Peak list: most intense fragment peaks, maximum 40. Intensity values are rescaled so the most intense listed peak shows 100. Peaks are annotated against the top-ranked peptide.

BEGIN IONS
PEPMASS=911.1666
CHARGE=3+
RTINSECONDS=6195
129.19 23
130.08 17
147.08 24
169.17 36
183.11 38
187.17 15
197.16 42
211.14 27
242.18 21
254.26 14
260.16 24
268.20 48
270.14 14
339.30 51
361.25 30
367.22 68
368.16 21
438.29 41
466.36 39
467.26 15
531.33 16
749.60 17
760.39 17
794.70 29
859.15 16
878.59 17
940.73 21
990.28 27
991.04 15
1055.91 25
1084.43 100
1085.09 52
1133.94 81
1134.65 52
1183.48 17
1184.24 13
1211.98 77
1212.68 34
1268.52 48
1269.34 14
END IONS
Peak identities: [(147.08, "y1"), (260.16, "y2"), (361.25, "y3"), (531.33, "y5"), (749.60, "y7"), (794.70, "y15^2+"), (859.15, "y16^2+"), (940.73, "y17^2+"), (990.28, "y18^2+"), (1055.91, "y19^2+"), (1084.43, "y20^2+"), (1133.94, "y21^2+"), (1211.98, "y23^2+"), (1268.52, "y24^2+"), (197.16, "b2"), (367.22, "b4"), (466.36, "b5"), (129.19, "y1-H2O"), (242.18, "y2-H2O"), (169.17, "a2"), (438.29, "a5"), (368.16, "b4 isotope"), (467.26, "b5 isotope")]
Best hit: VPLGVVGMVYEGRPNVTVDAFGLTLK (99%)
Mods: none
Calculated mass: 2730.4779 Da
Share of listed intensity explained: 65%
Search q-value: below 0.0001
Species: Mycolicibacterium smegmatis
Measured neutral mass: 2730.478 Da
Order taken from the database: V1-P2, G12-D19, A20-F21, G22-L23

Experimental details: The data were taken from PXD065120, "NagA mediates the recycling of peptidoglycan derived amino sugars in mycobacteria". The sample originates from Mycolicibacterium smegmatis. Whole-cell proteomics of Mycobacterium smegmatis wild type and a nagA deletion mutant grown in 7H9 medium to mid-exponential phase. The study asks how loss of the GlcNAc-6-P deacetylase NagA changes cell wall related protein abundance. Sample details: material: whole cells; medium: Middlebrook 7H9; time: mid-exponential phase (OD600 0.8); genotype: nagA deletion mutant. The proteins were cleaved with trypsin. Data were collected on Orbitrap Fusion. Fragment masses are of low resolution, good to about 0.5 m/z.